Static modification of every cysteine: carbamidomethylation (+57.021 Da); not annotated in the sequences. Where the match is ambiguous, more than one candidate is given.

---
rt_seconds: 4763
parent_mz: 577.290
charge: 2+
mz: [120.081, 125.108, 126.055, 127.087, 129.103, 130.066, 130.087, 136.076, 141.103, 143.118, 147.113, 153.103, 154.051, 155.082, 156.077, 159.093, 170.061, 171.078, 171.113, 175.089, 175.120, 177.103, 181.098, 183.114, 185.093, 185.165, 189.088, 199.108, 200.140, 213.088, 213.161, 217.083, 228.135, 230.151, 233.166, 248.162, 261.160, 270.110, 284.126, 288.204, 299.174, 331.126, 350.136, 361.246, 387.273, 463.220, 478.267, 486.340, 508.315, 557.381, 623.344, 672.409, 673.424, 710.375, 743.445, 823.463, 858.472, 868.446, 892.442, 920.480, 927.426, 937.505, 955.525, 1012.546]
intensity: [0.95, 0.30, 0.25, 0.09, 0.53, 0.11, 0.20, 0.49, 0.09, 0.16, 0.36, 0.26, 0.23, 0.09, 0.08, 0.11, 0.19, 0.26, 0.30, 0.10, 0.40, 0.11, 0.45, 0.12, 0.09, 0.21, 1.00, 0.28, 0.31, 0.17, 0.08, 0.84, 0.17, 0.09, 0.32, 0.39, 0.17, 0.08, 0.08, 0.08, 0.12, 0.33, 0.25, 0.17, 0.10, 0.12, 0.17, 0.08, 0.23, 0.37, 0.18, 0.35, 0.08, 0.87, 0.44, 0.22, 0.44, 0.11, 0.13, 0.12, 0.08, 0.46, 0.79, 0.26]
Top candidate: SENISDFLTK
Match confidence: firm
Explained intensity: 43%; Taxon: Bombyx mori; Measured neutral mass: 1152.565 Da
Fragment assignments: 120.081: immonium F, 129.103: y1-H2O, 130.087: y1-NH3, 147.113: y1, 189.088: a2, 217.083: b2, 230.151: y2-H2O, 248.162: y2, 331.126: b3, 350.136: int(SDF), 361.246: y3, 463.220: int(ISDF), 508.315: y4, 623.344: y5, 710.375: y6, 823.463: y7, 920.480: y8-NH3, 937.505: y8

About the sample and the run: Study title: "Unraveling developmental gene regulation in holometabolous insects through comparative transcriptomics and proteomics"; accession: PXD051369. Sample organism: Bombyx mori. Enzyme: trypsin. MS/MS on Orbitrap Exploris 480, fragmentation by HCD.